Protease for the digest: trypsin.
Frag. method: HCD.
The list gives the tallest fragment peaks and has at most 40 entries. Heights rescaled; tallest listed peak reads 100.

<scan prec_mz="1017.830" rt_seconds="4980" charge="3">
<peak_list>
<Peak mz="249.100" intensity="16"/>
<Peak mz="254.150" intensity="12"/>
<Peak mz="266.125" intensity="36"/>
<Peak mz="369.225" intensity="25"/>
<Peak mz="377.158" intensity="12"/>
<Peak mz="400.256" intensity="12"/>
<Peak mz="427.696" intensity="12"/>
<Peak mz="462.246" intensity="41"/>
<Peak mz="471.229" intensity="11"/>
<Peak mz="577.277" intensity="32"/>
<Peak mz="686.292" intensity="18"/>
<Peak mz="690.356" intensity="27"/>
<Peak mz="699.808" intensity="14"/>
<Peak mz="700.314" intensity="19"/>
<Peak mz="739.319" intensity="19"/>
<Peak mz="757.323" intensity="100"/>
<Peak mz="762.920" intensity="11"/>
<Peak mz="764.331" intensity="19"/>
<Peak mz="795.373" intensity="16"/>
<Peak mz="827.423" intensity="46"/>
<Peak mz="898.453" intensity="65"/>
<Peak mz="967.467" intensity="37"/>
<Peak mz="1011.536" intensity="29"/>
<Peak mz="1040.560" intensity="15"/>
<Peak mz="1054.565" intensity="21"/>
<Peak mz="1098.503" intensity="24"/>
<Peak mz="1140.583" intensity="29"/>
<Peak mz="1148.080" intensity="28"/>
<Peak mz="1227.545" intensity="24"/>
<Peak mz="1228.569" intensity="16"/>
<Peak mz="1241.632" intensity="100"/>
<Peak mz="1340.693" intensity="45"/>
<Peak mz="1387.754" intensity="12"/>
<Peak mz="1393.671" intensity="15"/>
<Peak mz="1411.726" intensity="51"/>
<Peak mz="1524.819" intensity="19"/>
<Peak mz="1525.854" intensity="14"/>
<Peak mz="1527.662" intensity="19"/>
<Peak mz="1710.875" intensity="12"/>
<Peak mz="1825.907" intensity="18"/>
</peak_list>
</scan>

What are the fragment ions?
462.246: y3; 577.277: y4; 690.356: y5; 827.423: y6; 898.453: y7; 1011.536: y8; 1140.583: y9; 1241.632: y10; 1340.693: y11; 1411.726: y12; 1524.819: y13; 762.920: y13^2+; 1710.875: y15; 1148.080: y20^2+; 1393.671: y25^2+; 266.125: b2; 686.292: b6; 757.323: b7; 427.696: b8^2+; 967.467: b9; 1098.503: b10; 1227.545: b11; 699.808: b13^2+; 1527.662: b14; 764.331: b14^2+; 249.100: b2-NH3; 377.158: b3-H2O; 739.319: b7-H2O; 471.229: int PLME; 700.314: b13^2+ 13C

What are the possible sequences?
HQEGSFAPLMENGELAVTEIAHIDTWR 99%

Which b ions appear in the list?
b2, b6, b7, b8, b9, b10, b11, b13 and b14.

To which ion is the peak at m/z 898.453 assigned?
The m/z 898.453 peak is y7, meaning the last 7 residues (AHIDTWR), charge 1+.